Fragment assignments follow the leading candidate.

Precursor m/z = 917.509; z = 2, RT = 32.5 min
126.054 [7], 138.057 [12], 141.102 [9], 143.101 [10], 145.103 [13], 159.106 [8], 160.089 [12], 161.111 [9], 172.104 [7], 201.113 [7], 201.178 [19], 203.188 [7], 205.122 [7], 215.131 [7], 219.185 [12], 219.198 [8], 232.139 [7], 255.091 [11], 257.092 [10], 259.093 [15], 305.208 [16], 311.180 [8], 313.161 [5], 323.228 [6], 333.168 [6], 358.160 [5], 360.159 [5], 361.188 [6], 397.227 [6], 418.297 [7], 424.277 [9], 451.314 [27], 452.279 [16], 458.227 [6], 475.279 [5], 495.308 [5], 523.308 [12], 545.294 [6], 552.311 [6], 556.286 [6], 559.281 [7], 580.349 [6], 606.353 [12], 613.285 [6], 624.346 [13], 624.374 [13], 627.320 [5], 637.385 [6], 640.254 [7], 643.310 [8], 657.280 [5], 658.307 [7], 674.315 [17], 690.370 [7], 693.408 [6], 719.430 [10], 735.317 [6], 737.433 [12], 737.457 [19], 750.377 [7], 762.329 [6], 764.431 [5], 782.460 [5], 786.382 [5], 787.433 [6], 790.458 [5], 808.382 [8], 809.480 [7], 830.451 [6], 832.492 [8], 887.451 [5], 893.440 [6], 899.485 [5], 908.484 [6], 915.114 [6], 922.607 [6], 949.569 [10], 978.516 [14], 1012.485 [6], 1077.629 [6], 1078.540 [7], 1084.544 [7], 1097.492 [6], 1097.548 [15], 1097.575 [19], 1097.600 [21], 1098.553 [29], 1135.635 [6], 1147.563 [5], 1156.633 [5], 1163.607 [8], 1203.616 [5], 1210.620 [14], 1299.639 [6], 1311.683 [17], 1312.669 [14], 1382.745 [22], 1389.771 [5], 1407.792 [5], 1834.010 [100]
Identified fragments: 232.139 is y2; 361.188 is y3; 424.277 is a1; 452.279 is b1; 523.308 is b2; 606.353 is b3-H2O; 624.374 is b3; 657.280 is y6-NH3; 674.315 is y6; 719.430 is b4-H2O; 737.457 is b4; 908.484 is parent-H2O++; 1097.548 is y10; 1210.620 is y11; 1311.683 is y12; 1382.745 is y13
First choice: (itraq8)-FATIPNVIPSEEGR, firm
PTMs: an iTRAQ 8-plex tag on the N-terminus; Molecular formula: C75[13C]7H132N21[15N]O25; Calculated mass: 1832.9939 Da; Matched intensity: 20%; Cleavages seen: 7 of 13; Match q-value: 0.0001; Measured neutral mass: 1833.003 Da

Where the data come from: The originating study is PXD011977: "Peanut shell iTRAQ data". Organism of origin: Arachis hypogaea. The peptides result from digestion with trypsin. Recorded on TripleTOF 5600.